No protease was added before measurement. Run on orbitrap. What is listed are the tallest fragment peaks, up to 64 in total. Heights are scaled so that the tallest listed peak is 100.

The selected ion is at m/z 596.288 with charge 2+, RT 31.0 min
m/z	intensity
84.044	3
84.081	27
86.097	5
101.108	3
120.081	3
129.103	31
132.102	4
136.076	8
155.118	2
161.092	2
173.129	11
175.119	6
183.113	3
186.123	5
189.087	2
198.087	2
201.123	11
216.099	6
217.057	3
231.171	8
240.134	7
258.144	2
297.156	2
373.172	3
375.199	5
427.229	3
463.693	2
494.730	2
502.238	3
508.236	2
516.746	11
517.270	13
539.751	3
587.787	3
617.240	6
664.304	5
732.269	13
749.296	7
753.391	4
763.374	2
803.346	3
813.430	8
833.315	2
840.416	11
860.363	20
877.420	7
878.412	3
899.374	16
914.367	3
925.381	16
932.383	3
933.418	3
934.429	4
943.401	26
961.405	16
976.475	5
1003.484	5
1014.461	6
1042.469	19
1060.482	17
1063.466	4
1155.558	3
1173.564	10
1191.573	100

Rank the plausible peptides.
KEDEDDKTVL - 99%

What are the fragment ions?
{"84.044": "imm. E-H2O", "84.081": "imm. K-NH3", "86.097": "imm. L/I", "101.108": "a1", "132.102": "y1", "231.171": "y2", "240.134": "b2-H2O", "258.144": "b2", "373.172": "b3", "617.240": "b5", "732.269": "b6", "860.363": "b7", "933.418": "a8", "934.429": "y8", "943.401": "b8-H2O", "961.405": "b8", "1042.469": "b9-H2O", "1060.482": "b9", "1063.466": "y9", "1191.573": "parent"}

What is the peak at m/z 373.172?
m/z 373.172 represents b3, namely the first 3 residues (KED), charge 1+.